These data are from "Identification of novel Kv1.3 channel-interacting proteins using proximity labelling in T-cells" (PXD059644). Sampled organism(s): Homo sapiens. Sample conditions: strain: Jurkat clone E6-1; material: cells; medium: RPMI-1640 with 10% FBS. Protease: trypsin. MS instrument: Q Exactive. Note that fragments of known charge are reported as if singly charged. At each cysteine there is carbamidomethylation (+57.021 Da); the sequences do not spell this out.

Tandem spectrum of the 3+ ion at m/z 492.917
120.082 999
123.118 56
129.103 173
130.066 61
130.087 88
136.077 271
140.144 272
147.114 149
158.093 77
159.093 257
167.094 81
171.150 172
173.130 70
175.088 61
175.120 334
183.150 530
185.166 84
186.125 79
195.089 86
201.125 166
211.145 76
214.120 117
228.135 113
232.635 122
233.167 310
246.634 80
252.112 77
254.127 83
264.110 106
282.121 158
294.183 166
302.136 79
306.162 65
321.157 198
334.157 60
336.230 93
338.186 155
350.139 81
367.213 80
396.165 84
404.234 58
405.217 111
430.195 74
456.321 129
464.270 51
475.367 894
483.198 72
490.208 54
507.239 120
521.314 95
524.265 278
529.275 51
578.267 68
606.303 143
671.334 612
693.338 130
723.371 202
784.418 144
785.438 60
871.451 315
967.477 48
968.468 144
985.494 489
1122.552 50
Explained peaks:
ion	m/z
y1	175.120
y2	338.186
y3	524.265
y4	671.334
y5	784.418
y6	871.451
y7	985.494
y8	1122.552
b2	211.145
b5++	246.634
b6	606.303
b7	693.338
y1-NH3	158.093
y2-NH3	321.157
y3-NH3	507.239
y7-H2O	967.477
y7-NH3	968.468
a2	183.150
int GH-CO	167.094
int IS-CO	173.130
int GH	195.089
int IS	201.125
int HN	252.112
int SGH-H2O	264.110
int SGH	282.121
int FW-CO	306.162
int FW	334.157
int SGHN	396.165
imm(F)	120.082
imm(Y)	136.077
imm(W)	159.093
ID: PISGHNSLFWYR
P(correct): 99%
Competing matches: none
Modified residues: none
Monoisotopic mass: 1475.7310 Da
Explained intensity: 59%
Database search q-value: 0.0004
Protein match: T cell receptor beta variable 12-3 (TRBV12-3, P01733)
Position in protein: 44-55
Observed mass: 1475.729 Da
Residues whose order the peaks leave open: P1-I2, S3-G4